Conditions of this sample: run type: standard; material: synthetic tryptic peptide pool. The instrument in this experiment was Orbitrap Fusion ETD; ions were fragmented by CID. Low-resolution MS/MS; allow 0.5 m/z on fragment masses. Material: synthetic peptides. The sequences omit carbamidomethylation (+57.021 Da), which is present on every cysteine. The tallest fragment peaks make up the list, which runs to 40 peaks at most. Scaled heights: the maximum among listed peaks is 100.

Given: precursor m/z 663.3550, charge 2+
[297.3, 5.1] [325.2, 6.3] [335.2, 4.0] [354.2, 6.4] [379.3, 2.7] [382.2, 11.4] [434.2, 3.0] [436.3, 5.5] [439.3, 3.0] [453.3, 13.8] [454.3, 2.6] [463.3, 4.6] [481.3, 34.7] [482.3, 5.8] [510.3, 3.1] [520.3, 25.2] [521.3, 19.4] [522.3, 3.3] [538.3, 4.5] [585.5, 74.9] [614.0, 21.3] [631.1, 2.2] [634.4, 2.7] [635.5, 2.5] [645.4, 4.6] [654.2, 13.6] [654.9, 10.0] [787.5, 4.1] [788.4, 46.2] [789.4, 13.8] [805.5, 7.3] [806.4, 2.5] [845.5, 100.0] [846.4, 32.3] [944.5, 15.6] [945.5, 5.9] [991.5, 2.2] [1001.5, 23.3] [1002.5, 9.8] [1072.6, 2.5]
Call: VGPAGVGPGLSVCR (firm)
Mods: only the fixed ones; Molecular formula: C56H96N18O17S; Calculated mass: 1324.6922 Da; Precursor error: +2.5 ppm; Explained intensity: 94%; Backbone bonds with an ion: 11 of 13; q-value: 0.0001; Measured neutral mass: 1324.695 Da; Order taken from the database: P8-G9, C13-R14
Peak assignments: 335.2 -> y2, 434.2 -> y3, 521.3 -> y4, 634.4 -> y5, 788.4 -> y7, 845.5 -> y8, 944.5 -> y9, 1001.5 -> y10, 1072.6 -> y11, 585.5 -> y12++, 614.0 -> y13++, 325.2 -> b4, 382.2 -> b5, 481.3 -> b6, 538.3 -> b7, 805.5 -> b10, 991.5 -> b12, 463.3 -> b6-H2O, 520.3 -> b7-H2O, 787.5 -> b10-H2O, 297.3 -> a4, 354.2 -> a5, 453.3 -> a6, 510.3 -> a7, 654.2 -> parent-H2O++, 482.3 -> b6 13C, 522.3 -> y4 13C, 789.4 -> y7 13C, 806.4 -> b10 13C, 846.4 -> y8 13C, 945.5 -> y9 13C, 1002.5 -> y10 13C